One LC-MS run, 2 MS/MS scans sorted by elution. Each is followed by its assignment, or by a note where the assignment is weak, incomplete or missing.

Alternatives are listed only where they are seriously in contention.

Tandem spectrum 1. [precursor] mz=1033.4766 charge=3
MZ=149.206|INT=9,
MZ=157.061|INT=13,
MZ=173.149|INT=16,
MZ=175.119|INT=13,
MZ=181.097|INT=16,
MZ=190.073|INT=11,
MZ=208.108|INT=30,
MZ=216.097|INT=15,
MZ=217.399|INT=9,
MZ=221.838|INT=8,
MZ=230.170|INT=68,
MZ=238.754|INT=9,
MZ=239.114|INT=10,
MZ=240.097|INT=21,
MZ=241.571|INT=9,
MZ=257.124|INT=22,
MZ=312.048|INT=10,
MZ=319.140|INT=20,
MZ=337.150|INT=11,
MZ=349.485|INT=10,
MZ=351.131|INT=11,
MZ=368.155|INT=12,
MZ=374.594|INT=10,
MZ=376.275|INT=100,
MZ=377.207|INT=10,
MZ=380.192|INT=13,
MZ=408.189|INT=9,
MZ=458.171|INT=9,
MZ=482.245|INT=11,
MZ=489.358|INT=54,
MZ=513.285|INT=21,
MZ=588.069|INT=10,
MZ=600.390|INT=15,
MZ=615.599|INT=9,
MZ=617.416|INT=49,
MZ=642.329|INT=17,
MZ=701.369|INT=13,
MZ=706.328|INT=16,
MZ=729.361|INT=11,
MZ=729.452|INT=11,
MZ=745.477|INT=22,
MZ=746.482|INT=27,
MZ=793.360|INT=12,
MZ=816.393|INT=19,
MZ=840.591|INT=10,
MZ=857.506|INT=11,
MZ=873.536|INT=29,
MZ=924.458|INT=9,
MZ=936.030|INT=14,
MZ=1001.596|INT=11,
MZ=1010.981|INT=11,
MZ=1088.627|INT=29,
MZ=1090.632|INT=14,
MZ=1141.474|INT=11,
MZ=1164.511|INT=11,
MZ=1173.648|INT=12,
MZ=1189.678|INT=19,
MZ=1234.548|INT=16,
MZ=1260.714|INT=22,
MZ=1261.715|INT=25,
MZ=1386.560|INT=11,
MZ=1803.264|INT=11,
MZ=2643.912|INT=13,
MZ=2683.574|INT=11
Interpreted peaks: 376.275 (y1), 230.170 (cleaved tag), 489.358 (y2), 617.416 (y3), 873.536 (y5), 1088.627 (y7), 1261.715 (y9 isotope), 745.477 (y4), 1260.714 (y9), 513.285 (b3-CH4SO), 816.393 (b6-CH4SO), 1189.678 (y8), 642.329 (b4-CH4SO), 706.328 (b4), 600.390 (y3-NH3), 793.360 (b5), 729.361 (b5-CH4SO), 1001.596 (y6), 377.207 (b1)
Top candidate: (+229.16)-M(+15.99)AEESSSSSSSSS(+79.97)PTAATSQQQQLK(+229.16), uncertain, 40%; alternatively (+229.16)-M(+15.99)AEESSSSSSS(+79.97)SSPTAATSQQQQLK(+229.16), outside chance, 10%; alternatively (+229.16)-M(+15.99)AEESSSSSS(+79.97)SSSPTAATSQQQQLK(+229.16), outside chance, 10%; alternatively (+229.16)-M(+15.99)AEESSSSSSSS(+79.97)SPTAATSQQQQLK(+229.16), outside chance, 10%
The peaks do not settle the modification site.

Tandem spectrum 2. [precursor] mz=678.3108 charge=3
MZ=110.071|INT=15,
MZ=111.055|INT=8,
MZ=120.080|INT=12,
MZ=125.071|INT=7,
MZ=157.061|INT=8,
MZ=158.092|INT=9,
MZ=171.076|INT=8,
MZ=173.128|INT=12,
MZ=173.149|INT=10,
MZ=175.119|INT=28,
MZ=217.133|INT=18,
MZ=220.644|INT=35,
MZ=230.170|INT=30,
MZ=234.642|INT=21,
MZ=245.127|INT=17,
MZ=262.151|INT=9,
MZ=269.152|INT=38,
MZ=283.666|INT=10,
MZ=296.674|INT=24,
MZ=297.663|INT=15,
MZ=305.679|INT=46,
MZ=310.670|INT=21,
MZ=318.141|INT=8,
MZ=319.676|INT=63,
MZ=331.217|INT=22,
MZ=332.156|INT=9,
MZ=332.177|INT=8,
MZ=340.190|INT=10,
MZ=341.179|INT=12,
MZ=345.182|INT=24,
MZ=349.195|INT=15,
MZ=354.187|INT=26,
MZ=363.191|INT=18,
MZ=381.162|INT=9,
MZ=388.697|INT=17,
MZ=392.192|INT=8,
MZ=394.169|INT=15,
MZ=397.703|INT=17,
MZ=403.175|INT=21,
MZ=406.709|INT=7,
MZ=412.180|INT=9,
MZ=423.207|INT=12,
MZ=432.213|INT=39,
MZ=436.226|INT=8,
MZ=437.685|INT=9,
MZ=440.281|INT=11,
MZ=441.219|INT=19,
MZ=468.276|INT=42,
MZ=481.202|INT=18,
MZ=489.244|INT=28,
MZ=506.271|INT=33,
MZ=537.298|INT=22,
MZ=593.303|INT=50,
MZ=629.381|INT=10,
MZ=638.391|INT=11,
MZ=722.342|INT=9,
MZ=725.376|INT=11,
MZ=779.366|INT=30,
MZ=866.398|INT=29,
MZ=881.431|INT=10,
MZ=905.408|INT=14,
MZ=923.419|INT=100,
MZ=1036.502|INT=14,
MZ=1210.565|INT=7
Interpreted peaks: 923.419 (y9), 319.676 (b4-H3PO4++), 593.303 (y5), 468.276 (b2), 269.152 (b3-H3PO4++), 506.271 (y4), 779.366 (y7), 230.170 (cleaved tag), 866.398 (y8), 489.244 (y4-NH3), 175.119 (y1), 537.298 (b3-H3PO4), 331.217 (b1), 234.642 (b2++), 403.175 (b5-H2O++), 363.191 (b5-H3PO4++), 245.127 (y2-NH3), 110.071 (immonium H), 905.408 (y9-H2O), 1036.502 (y10), 120.080 (immonium F), 440.281 (a2), 725.376 (b5-H3PO4), 412.180 (b5++), 262.151 (y2), 158.092 (y1-NH3), 722.342 (y6), 318.141 (b3++), 392.192 (y3-NH3), 406.709 (b6-H3PO4++), 1210.565 (y12)
Top candidate: (+229.16)-THS(+79.97)TSSSLGSGESPFSR, secure, 98%
Modifications: a TMT 6/10/11-plex tag on the N-terminus and phosphorylation on S3 | Share of listed intensity explained: 58% | Order not shown by the fragments: T4-S5, P14-F15

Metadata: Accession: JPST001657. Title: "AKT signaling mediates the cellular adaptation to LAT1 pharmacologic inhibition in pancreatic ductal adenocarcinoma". The sample was obtained from Homo sapiens. The study asks how pancreatic cancer cells adapt to pharmacologic inhibition of the amino acid transporter LAT1. MIA PaCa-2 cells were treated with the LAT1 inhibitor JPH203, and a second experiment combined it with the AKT inhibitor MK-2206. Each experiment is one TMT-multiplexed set: the phosphoproteomics set was enriched by IMAC and run as several fractions, and the combination set was run as two runs. enzyme=trypsin. Instrument for these spectra: Q Exactive.